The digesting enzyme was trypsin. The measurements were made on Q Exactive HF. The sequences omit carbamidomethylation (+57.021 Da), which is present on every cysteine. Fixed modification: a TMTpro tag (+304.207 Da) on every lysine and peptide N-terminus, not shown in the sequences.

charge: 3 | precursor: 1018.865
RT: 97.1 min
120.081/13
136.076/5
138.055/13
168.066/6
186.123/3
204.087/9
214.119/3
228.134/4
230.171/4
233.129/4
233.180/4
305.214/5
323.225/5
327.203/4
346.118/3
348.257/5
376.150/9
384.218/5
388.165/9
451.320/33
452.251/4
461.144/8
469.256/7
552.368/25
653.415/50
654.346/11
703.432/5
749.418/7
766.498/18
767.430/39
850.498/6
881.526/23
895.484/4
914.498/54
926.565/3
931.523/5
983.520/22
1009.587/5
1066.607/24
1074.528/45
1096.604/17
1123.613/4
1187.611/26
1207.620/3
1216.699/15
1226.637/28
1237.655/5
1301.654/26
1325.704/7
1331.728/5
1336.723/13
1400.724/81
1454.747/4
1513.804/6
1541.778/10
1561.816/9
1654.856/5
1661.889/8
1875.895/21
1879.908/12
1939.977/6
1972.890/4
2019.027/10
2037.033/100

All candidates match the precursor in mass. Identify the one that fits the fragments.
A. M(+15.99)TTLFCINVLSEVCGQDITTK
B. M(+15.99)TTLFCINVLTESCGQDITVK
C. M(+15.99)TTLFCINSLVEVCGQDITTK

The answer is A, M(+15.99)TTLFCINVLSEVCGQDITTK.

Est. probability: 0.99
Matched peaks: 1400.724 (b9); 914.498 (b5); 653.415 (y3); 1074.528 (b6); 767.430 (b4); 451.320 (y1); 1226.637 (y8); 1301.654 (b8); 1187.611 (b7); 552.368 (y2); 1066.607 (y7); 881.526 (y5); 766.498 (y4); 120.081 (immonium F); 1336.723 (b9-64); 654.346 (b3); 1541.778 (y11); 388.165 (int. CIN); 461.144 (int. CGQD); 749.418 (b4-18); 1325.704 (y9); 1513.804 (b10); 850.498 (b5-64); 1237.655 (b8-64); 1009.587 (y6); 1654.856 (y12); 703.432 (b4-64); 305.214 (intact tag); 228.134 (int. IN); 327.203 (int. INV); 452.251 (b1); 1454.747 (y10); 1123.613 (b7-64); 186.123 (int. NV-28); 214.119 (int. NV); 346.118 (int. CGQ)